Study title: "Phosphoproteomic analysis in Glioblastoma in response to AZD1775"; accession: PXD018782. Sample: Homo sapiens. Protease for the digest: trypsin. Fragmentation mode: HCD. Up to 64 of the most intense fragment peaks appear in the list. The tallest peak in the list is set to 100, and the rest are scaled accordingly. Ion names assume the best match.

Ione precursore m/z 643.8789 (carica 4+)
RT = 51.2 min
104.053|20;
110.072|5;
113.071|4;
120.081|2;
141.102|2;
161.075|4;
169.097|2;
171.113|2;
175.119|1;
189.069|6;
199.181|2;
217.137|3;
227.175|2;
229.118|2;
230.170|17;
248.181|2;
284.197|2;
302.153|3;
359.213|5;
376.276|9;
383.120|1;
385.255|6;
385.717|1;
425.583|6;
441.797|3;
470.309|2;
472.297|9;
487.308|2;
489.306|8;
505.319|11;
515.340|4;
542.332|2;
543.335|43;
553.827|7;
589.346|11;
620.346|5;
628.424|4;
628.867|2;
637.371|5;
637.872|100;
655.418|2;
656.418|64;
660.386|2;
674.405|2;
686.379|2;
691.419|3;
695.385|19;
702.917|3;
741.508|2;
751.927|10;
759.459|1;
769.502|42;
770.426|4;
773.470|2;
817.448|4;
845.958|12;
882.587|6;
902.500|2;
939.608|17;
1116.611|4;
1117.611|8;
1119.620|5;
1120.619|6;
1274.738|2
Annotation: 376.276: y1, 505.319: y2, 620.346: y3, 489.306: y4++, 553.827: y5++, 589.346: y6++, 1274.738: y7, 637.872: y7++, 425.583: y7+++, 695.385: y8++, 751.927: y9++, 817.448: y10++, 845.958: y11++, 902.500: y12++, 359.213: b1, 472.297: b2, 543.335: b3, 656.418: b4, 769.502: b5, 882.587: b6, 939.608: b7, 487.308: y2-H2O, 628.867: y7-H2O++, 686.379: y8-H2O++, 515.340: a3, 628.424: a4, 741.508: a5, 141.102: int. PA-CO, 161.075: int. GM-CO, 169.097: int. PA, 171.113: int. LG, 189.069: int. GM, 199.181: int. IL-CO, 227.175: int. IL, 229.118: int. LD, 284.197: int. LLG, 302.153: int. LGM, 770.426: int. PAEK[TMT6plex]D, 104.053: imm. M, 230.170: whole tag
Putative peptide: [TMT6plex]-ELAILLGMLDPAEK[TMT6plex]DEK[TMT6plex] (near certain, 99%)
Elemental formula: C107[13C]12H201N22[15N]3O34S
Theoretical neutral mass: 2571.4802 Da
Share of listed intensity explained: 86%
Bonds covered: 16 of 16
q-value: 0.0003
Protein: Peroxiredoxin-6 (PRDX6, P30041)
Precursor neutral mass: 2571.486 Da
Residues whose order the peaks leave open: none